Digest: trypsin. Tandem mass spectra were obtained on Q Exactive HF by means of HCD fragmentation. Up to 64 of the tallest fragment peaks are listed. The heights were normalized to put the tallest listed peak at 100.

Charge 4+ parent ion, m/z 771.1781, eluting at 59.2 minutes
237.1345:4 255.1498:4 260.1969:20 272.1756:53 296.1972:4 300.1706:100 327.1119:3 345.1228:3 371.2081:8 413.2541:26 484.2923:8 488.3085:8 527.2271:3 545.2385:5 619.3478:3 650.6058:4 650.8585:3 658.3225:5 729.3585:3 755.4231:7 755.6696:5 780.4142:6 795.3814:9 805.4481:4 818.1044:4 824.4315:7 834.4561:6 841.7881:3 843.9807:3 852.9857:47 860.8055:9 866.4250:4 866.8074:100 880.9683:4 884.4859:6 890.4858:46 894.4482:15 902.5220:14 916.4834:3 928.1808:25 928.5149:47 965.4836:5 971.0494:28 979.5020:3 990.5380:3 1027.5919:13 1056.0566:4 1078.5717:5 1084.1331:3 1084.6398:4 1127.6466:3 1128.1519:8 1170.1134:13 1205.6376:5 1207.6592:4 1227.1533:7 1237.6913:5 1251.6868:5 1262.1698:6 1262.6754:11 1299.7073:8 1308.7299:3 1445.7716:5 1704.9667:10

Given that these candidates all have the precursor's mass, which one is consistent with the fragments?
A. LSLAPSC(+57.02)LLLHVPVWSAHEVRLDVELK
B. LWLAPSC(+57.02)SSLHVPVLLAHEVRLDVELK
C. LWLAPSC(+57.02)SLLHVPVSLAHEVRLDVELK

C, peptide LWLAPSC(+57.02)SLLHVPVSLAHEVRLDVELK. b and y ion matches: 8 for A, 18 for B and 23 for C.

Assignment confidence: 0.99
Peak annotations: 237.1345 (internal HV), 260.1969 (y2), 272.1756 (a2), 296.1972 (internal VPV), 300.1706 (b2), 327.1119 (internal PSC(+57.02)-H2O), 345.1228 (internal PSC(+57.02)), 371.2081 (internal WLA), 413.2541 (b3), 484.2923 (b4), 488.3085 (y4), 545.2385 (internal PSC(+57.02)SL), 619.3478 (y10(2+)), 658.3225 (internal PSC(+57.02)SLL), 805.4481 (y21(3+)), 834.4561 (y22(3+)), 843.9807 (y15-H2O(2+)), 852.9857 (y15(2+)), 866.8074 (y23(3+)), 890.4858 (y24(3+)), 902.5220 (y16(2+)), 928.1808 (y25(3+)), 928.5149 (y25(3+)+i), 971.0494 (y17(2+)), 1027.5919 (y18(2+)), 1056.0566 (b19(2+)), 1084.1331 (y19(2+)), 1084.6398 (y19(2+)+i), 1127.6466 (y20(2+)), 1128.1519 (y20(2+)+i), 1207.6592 (y21(2+)), 1237.6913 (y10), 1299.7073 (y23(2+)), 1308.7299 (y11), 1704.9667 (y15)